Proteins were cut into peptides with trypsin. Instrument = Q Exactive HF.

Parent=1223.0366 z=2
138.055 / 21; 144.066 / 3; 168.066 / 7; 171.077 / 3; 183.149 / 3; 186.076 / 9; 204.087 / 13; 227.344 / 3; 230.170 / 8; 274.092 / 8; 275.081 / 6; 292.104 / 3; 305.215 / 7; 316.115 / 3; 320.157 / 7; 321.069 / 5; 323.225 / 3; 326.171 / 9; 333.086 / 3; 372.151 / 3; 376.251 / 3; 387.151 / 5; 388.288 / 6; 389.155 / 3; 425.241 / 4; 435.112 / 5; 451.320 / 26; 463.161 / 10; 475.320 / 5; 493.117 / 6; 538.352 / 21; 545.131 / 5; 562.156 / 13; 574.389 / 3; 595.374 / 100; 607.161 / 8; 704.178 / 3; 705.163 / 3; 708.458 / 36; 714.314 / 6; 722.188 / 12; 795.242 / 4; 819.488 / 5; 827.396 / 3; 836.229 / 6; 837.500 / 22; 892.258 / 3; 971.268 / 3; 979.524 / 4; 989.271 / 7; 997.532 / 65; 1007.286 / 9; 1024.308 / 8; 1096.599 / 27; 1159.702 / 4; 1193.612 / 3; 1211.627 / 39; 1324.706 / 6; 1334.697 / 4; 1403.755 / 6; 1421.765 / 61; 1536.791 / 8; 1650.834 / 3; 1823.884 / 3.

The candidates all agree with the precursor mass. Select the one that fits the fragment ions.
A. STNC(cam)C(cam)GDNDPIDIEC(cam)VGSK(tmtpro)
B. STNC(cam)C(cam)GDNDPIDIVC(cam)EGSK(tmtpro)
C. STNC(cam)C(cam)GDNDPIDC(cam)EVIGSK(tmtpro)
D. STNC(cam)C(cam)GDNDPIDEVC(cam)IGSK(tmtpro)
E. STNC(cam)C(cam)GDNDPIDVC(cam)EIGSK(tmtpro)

Answer E: STNC(cam)C(cam)GDNDPIDVC(cam)EIGSK(tmtpro).

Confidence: high
Marked peaks: 451.320 y1, 538.352 y2, 595.374 y3, 708.458 y4, 837.500 y5, 997.532 y6, 1096.599 y7, 1211.627 y8, 1324.706 y9, 1421.765 y10, 1536.791 y11, 1650.834 y12, 463.161 b4, 795.242 b7, 1024.308 b9, 819.488 y5-H2O, 979.524 y6-H2O, 1193.612 y8-H2O, 1403.755 y10-H2O, 171.077 b2-H2O, 892.258 b8-NH3, 1007.286 b9-NH3, 275.081 internal NC(cam), 321.069 internal C(cam)C(cam), 326.171 internal DPI, 333.086 internal C(cam)GD, 425.241 internal PIDV, 435.112 internal NC(cam)C(cam), 493.117 internal C(cam)C(cam)GD, 714.314 internal PIDVC(cam)E, 305.215 whole tag